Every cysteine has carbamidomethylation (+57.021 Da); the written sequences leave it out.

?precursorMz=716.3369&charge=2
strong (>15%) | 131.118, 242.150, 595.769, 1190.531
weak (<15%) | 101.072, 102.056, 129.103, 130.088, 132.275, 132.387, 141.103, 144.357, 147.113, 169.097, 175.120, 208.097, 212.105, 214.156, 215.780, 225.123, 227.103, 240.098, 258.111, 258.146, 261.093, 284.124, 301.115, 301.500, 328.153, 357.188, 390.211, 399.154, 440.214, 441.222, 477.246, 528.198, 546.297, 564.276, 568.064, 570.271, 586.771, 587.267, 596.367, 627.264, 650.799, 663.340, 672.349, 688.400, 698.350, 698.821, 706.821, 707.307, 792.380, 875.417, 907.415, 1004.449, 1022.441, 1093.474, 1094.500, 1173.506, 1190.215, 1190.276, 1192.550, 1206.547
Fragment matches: y1 = 175.120, y3 = 390.211, y4 = 477.246, y5 = 564.276, y6 = 663.340, y7 = 792.380, y8 = 907.415, y9 = 1022.441, y10 = 1093.474, y11 = 1190.531, y11^2+ = 595.769, b2 = 242.150, y11-NH3 = 1173.506, y11-H2O^2+ = 586.771, y12-H2O^2+ = 650.799, b2-NH3 = 225.123, a2 = 214.156, int. PA-CO = 141.103, int. PA = 169.097, int. PAD = 284.124, int. PADD = 399.154, int. PADDE = 528.198, int. PADDEV = 627.264, Imm-Q = 101.072, Imm-E = 102.056, y11-H2O^2+ 13C = 587.267
ID: IQPADDEVSSSQR
Probability correct: 0.99
Mods: none | Formula: C57H94N18O25 | Mass error: -3.1 ppm | Bond coverage: 10 of 12 | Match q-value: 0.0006 | Measured neutral mass: 1430.659 Da | Order taken from the database: I1-Q2, S11-Q12

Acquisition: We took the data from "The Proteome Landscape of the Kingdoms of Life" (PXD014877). Conditions of this sample: organism: Gallus gallus; fraction: high-pH fraction 7. Enzyme: trypsin. MS instrument: Q Exactive | fragmentation: HCD.